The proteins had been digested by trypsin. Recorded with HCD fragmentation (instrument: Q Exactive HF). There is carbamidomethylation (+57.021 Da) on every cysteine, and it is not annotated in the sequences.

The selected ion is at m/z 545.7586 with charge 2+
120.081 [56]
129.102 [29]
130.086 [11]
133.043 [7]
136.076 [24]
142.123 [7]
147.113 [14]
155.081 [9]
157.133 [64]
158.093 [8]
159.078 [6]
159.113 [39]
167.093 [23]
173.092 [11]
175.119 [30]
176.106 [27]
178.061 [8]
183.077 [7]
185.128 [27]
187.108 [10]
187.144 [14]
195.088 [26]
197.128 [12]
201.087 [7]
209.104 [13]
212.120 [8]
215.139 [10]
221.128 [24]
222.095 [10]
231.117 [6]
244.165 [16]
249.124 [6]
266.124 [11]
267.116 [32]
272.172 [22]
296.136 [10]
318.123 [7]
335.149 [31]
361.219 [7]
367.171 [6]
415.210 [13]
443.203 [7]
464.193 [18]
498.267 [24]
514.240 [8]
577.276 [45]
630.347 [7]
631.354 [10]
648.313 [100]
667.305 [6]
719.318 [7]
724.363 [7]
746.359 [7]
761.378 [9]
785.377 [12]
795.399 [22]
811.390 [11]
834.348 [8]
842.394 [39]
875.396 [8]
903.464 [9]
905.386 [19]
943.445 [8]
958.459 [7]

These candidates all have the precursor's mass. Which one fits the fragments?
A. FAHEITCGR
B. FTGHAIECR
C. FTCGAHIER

Candidate B, FTGHAIECR. Matched b and y ions: 2 for A, 11 for B and 4 for C.

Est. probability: 0.99
Annotation: [(648.313, "y5"), (120.081, "imm F"), (577.276, "y4"), (842.394, "y7"), (335.149, "y2"), (175.119, "y1"), (221.128, "a2"), (464.193, "y3"), (415.210, "a4"), (785.377, "y6"), (266.124, "int(GHA)"), (296.136, "int(TGH)"), (514.240, "b5"), (158.093, "y1-NH3"), (943.445, "y8"), (443.203, "b4"), (318.123, "y2-NH3"), (133.043, "imm C(cam)"), (367.171, "int(TGHA)"), (249.124, "b2")]